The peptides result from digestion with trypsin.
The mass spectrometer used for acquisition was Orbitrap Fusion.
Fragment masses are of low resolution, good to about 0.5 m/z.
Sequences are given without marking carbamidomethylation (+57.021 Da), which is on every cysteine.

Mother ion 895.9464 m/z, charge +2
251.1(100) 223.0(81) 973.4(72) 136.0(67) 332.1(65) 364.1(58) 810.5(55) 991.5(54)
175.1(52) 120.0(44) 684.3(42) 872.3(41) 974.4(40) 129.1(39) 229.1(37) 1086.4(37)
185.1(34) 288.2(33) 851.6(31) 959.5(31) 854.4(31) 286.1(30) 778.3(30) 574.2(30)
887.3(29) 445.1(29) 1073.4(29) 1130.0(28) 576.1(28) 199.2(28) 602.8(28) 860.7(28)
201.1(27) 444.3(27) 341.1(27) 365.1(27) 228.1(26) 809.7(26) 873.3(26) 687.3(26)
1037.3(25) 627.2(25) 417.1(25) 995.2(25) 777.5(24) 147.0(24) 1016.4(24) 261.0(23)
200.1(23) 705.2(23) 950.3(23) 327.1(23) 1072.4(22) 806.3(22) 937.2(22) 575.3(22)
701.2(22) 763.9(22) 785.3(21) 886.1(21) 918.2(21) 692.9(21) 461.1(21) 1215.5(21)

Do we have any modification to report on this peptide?
The answer is no.

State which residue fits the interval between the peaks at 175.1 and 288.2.
Observed 113.1, residue mass 113.1, matched to leucine or isoleucine (L/I).

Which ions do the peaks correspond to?
175.1 y1, 288.2 y2, 627.2 y5, 684.3 y6, 785.3 y7, 872.3 y8, 973.4 y9, 1086.4 y10, 1215.5 y11, 332.1 b3, 445.1 b4, 576.1 b5, 705.2 b6, 687.3 b6-H2O, 417.1 y3 or a4, 873.3 y8 M+1, 974.4 y9 M+1

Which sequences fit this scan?
1) TDDIMEITSTGPLEIR (confidence 99%)